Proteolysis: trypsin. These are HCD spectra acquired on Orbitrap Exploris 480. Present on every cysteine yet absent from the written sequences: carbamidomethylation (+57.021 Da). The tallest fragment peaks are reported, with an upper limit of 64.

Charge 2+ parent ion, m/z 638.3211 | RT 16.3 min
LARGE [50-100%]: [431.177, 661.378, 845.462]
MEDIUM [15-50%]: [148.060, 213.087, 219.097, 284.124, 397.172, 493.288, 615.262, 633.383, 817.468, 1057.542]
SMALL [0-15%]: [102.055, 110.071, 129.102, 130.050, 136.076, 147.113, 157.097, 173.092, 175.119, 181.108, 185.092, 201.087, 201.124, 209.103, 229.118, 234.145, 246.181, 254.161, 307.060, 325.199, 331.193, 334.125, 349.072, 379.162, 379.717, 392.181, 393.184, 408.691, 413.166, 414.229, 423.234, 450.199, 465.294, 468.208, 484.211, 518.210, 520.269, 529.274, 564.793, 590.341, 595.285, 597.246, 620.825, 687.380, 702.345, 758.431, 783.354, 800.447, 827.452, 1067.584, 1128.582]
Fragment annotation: 148.06 -> y1, 219.10 -> y2, 334.13 -> y3, 431.18 -> y4, 518.21 -> y5, 615.26 -> y6, 783.35 -> y8, 254.16 -> b2, 325.20 -> b3, 493.29 -> b5, 590.34 -> b6, 661.38 -> b7, 331.19 -> b7 2+, 758.43 -> b8, 379.72 -> b8 2+, 845.46 -> b9, 423.23 -> b9 2+, 1057.54 -> b11, 529.27 -> b11 2+, 1128.58 -> b12, 564.79 -> b12 2+, 130.05 -> y1-H2O, 201.09 -> y2-H2O, 413.17 -> y4-H2O, 597.25 -> y6-H2O, 827.45 -> b9-H2O, 414.23 -> b9-H2O 2+, 520.27 -> b11-H2O 2+, 465.29 -> a5, 633.38 -> a7, 817.47 -> a9, 157.10 -> internal PS-CO, 185.09 -> internal PS, 213.09 -> internal PD, 284.12 -> internal PDA, 397.17 -> internal PSPD, 468.21 -> internal PSPDA, 102.06 -> E immonium
Interpretation: RPAPAPAPSPDAE (confidence 99%)
Mods: none | Molecular formula: C55H86N16O19 | Theoretical neutral mass: 1274.6255 Da | Mass error: +1.7 ppm | Matched intensity: 85% | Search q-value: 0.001 | Measured neutral mass: 1274.628 Da | Order not fixed by the main ion series: R1-P2, P4-A5